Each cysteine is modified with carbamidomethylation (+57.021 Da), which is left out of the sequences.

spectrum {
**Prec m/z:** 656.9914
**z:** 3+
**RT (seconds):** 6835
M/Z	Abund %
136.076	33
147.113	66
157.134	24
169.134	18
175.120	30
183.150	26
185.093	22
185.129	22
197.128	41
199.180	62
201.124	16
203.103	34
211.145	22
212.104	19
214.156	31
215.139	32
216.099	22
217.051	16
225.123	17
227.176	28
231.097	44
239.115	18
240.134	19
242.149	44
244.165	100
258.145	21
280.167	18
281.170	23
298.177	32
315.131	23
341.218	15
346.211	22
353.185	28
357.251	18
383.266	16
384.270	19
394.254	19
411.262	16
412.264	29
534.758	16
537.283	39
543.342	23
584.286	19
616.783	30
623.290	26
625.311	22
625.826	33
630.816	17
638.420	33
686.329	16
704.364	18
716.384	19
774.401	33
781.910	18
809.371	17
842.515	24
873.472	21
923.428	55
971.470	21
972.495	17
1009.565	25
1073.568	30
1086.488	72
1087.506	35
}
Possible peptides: {"LQTHFGM(ox)QHVALEDAQK": 0.90}
PTMs: oxidation on M7; Elemental formula: C85H133N25O27S; Precursor error: +0.0 ppm; Intensity explained: 15%; Bond coverage: 5 of 16; Protein: Serine (Or cysteine) peptidase inhibitor, clade H, member 2 isoform X1 (serpinh2, A0AC58FZ58); Measured neutral mass: 1967.952 Da; Order taken from the database: L1-Q2, T3-H9, A11-D14, A15-Q16
Annotated peaks:
mz,ion
147.11,y1
214.16,a2
225.12,b2-NH3
242.15,b2
258.15,y2-NH3
346.21,y3
686.33,y6-NH3
774.40,y7
873.47,y8

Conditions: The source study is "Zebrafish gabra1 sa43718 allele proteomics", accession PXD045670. The sample analysed here came from Danio rerio. The sample: material: whole brain homogenate. The digest was prepared with trypsin. Instrument | Q Exactive.